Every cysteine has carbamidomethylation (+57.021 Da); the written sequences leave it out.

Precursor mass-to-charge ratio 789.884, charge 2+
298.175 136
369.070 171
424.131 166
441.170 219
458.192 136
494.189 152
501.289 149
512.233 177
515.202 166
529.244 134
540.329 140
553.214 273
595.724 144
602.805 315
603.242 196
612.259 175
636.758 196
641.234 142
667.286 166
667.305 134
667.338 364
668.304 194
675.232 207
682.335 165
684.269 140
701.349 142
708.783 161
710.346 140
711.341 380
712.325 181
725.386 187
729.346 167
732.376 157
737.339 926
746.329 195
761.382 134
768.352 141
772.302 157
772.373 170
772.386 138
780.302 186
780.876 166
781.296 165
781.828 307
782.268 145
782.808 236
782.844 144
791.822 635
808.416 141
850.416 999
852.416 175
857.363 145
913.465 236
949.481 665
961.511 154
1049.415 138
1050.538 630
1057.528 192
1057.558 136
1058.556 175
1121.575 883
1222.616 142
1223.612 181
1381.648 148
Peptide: GGNQTATVIALCSMR
Match probability: 0.99
Alternatives: none in contention
Monoisotopic mass: 1577.7654 Da | Intensity explained: 49% | Order not shown by the fragments: G2-Q4, C12-R15
Peak annotations: y7 at 850.416; y6 at 737.339; y10 at 1121.575; y8 at 949.481; y9 at 1050.538; b8-H2O at 711.341; y12-NH3^2+ at 667.338; y11-H2O^2+ at 602.805; y4 at 553.214; b10 at 913.465; b5-NH3 at 441.170; b8-NH3 at 712.325; y11 isotope at 1223.612; b7-H2O at 612.259; b8 at 729.346; precursor-H2O^2+ at 780.876; a8 at 701.349; y11 at 1222.616; b5 at 458.192; b6 at 529.244; y14^2+ at 761.382

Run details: The sample: organism: Macaca fascicularis; material: sperm. Proteins were digested with trypsin. The instrument in this experiment was timsTOF Pro.